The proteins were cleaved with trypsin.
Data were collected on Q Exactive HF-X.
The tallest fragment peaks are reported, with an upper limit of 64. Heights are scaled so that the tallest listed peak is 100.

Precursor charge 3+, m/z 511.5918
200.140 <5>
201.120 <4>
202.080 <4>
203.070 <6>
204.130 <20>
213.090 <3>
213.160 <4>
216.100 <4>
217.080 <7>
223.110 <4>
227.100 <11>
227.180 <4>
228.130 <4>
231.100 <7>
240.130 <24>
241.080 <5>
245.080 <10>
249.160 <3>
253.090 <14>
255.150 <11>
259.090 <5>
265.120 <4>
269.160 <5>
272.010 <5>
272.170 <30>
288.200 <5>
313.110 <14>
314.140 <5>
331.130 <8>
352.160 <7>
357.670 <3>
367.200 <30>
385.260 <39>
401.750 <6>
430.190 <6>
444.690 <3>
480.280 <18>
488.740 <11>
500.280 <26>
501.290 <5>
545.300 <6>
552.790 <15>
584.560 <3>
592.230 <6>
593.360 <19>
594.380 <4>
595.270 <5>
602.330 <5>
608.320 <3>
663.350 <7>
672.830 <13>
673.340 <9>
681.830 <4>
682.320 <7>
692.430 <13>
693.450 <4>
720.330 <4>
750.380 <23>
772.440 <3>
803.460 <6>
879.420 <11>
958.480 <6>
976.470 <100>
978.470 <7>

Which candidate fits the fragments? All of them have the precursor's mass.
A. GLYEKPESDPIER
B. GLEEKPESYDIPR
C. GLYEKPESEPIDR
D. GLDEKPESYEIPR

Choose B, GLEEKPESYDIPR.

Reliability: 99%
Marked peaks: 272.17 = y2 | 385.26 = y3 | 500.28 = y4 | 663.35 = y5 | 750.38 = y6 | 879.42 = y7 | 976.47 = y8 | 488.74 = y8^2+ | 552.79 = y9^2+ | 681.83 = y11^2+ | 255.15 = y2-NH3 | 958.48 = y8-H2O | 672.83 = y11-H2O^2+ | 217.08 = internal-ES | 241.08 = internal-EE-H2O | 259.09 = internal-EE